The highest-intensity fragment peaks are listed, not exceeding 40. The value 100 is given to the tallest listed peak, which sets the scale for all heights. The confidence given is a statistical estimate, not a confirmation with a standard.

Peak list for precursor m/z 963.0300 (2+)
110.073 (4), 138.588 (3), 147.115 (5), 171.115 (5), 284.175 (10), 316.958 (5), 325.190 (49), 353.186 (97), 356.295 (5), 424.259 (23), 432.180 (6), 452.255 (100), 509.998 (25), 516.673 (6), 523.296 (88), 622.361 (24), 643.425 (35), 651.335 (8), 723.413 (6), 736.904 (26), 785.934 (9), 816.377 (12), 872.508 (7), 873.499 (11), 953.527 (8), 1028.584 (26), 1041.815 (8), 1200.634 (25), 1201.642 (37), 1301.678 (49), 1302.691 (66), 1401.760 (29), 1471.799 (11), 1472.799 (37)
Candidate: LGAIVAVTGDGVNDSPALKK, fairly high
Modifications: none | Precursor mass error: -9.1 ppm | Cleavages seen: 9 of 19 | Source protein: Potassium-transporting ATPase alpha chain 1 (ATP4A, P20648) | Position in protein: 719-738 | Residues the ladder does not order: L1-G2, A3-I4, A6-V7, G9-D10, G11-V12, N13-D14, S15-K19
Ions assigned: y(13)+i = 1302.691, y(13) = 1301.678, y(6) = 643.425, y(10) = 1028.584, y(12) = 1200.634, y(15) = 1471.799, y(16)²⁺ = 785.934, y(13)²⁺ = 651.335, y(8) = 872.508, b(2) = 171.115, y(1) = 147.115

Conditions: In terms of species, the sample is from Homo sapiens. The proteins had been digested by trypsin. The data were collected using HCD fragmentation.